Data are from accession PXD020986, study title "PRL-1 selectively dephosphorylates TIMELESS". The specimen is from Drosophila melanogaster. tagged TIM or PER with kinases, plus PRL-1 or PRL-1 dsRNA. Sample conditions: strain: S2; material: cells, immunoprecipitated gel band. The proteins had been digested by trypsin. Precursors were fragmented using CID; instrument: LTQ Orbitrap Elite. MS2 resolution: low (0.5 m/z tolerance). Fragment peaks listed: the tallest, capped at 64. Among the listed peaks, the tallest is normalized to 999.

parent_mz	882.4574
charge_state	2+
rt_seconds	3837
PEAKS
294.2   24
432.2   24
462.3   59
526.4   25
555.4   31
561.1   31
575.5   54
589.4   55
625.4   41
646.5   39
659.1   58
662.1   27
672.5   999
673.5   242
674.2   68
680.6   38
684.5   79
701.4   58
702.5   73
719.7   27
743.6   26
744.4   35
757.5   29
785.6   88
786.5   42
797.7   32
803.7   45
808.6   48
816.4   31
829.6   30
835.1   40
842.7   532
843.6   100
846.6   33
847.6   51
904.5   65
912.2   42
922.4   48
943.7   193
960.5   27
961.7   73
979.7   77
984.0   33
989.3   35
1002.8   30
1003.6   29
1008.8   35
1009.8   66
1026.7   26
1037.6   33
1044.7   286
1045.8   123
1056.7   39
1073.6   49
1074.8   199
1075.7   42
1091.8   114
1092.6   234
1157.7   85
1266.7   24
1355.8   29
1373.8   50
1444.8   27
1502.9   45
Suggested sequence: ATFASQ[+0.9840]ITTGIPIAESR
Est. probability: 0.95
PTMs: deamidation on Q6; Matched intensity: 66%; Cleavages seen: 10 of 16; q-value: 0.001; Species: Drosophila melanogaster; Observed mass: 1762.900 Da; Stretches of unproven order: A1-F3, A4-Q6, A14-E15, S16-R17
Identified fragments: y4 at 462.3, y5 at 575.5, y6 at 672.5, y7 at 785.6, y8 at 842.7, y9 at 943.7, y10 at 1044.7, y11 at 1157.7, y14 at 1444.8, b9 at 922.4, b10 at 979.7, b11 at 1092.6, b15 at 1502.9, y10-H2O at 1026.7, b6-H2O at 589.4, b7-H2O at 702.5, b9-H2O at 904.5, b10-H2O at 961.7, y6 isotope at 673.5, y7 isotope at 786.5, y8 isotope at 843.6, y10 isotope at 1045.8